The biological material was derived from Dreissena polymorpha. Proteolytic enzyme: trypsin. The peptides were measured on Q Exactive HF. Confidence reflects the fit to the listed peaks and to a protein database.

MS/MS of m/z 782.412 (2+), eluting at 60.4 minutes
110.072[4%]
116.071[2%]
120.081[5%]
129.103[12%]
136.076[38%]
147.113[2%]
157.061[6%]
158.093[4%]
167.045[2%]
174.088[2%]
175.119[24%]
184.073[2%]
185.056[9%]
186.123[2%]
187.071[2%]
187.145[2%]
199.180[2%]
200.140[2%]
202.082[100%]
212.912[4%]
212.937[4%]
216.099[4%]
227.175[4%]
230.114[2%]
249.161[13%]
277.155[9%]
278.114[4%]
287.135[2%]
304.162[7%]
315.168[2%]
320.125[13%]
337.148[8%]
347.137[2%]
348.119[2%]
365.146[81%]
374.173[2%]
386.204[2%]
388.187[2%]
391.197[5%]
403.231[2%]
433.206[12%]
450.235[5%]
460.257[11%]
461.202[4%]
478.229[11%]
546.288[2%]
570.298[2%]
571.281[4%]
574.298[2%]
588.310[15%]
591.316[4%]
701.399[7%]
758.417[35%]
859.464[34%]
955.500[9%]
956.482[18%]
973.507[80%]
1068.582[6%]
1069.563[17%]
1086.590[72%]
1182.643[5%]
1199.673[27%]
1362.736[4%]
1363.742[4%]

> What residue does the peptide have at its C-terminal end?
R = arginine.

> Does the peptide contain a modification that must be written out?
No modifications to list.

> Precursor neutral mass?
1562.809 Da, i.e. (m/z − 1.00728) × 2.

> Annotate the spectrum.
mz,ion
175.119,y1
304.162,y2
403.231,y3
588.310,y5
701.399,y6
758.417,y7
859.464,y8
973.507,y9
1086.590,y10
1199.673,y11
1362.736,y12
202.082,b2
365.146,b3
478.229,b4
591.316,b5
158.093,y1-NH3
287.135,y2-NH3
386.204,y3-NH3
570.298,y5-H2O
571.281,y5-NH3
955.500,y9-H2O
956.482,y9-NH3
1068.582,y10-H2O
1069.563,y10-NH3
1182.643,y11-NH3
184.073,b2-H2O
185.056,b2-NH3
347.137,b3-H2O
348.119,b3-NH3
461.202,b4-NH3
174.088,a2
337.148,a3
450.235,a4
199.180,int. LL-CO
216.099,int. NT
227.175,int. LL
249.161,int. YL-CO
277.155,int. YL
278.114,int. NY
391.197,int. NYL
136.076,Imm-Y
1363.742,y12 M+1

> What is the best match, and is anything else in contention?
SNYLLNTGIQGVER, probability 99%

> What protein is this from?
NADH-ubiquinone oxidoreductase 75 kDa subunit, mitochondrial (DPMN_161257, A0A9D4IPI0), residues 387 to 400 (shared; other genes: 1).